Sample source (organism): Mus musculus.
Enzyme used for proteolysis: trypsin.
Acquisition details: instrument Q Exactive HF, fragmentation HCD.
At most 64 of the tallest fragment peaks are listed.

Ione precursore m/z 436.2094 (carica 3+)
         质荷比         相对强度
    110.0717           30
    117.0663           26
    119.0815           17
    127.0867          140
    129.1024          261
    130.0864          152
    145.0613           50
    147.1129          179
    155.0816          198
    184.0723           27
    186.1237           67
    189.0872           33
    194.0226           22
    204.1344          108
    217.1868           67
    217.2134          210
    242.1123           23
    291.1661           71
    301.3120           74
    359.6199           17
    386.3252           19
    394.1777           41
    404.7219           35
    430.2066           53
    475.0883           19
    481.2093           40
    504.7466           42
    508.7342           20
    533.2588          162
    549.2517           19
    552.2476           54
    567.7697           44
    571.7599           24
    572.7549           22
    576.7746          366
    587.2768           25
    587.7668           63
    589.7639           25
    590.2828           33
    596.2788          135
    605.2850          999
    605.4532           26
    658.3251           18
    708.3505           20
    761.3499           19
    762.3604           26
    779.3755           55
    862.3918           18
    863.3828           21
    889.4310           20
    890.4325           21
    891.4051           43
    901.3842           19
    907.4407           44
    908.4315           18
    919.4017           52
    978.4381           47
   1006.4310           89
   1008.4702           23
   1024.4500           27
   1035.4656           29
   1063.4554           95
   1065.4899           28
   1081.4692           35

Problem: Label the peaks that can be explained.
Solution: 147.1129 is y1; 204.1344 is y2; 291.1661 is y3; 394.1777 is y4; 481.2093 is y5; 552.2476 is y6; 708.3505 is y7; 779.3755 is y8; 907.4407 is y9; 1008.4702 is y10; 504.7466 is y10++; 1065.4899 is y11; 533.2588 is y11++; 576.7746 is y12++; 605.2850 is y13++; 155.0816 is b2; 242.1123 is b3; 508.7342 is b11++; 129.1024 is y1-H2O; 130.0864 is y1-NH3; 186.1237 is y2-H2O; 762.3604 is y8-NH3; 889.4310 is y9-H2O; 890.4325 is y9-NH3; 567.7697 is y12-H2O++; 596.2788 is y13-H2O++; 571.7599 is b13-H2O++; 127.0867 is a2; 430.2066 is parent-H2O+++; 117.0663 is int. GS-CO; 145.0613 is int. GS

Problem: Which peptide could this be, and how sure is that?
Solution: PGSGTQARASCSGK
ID confidence: 0.99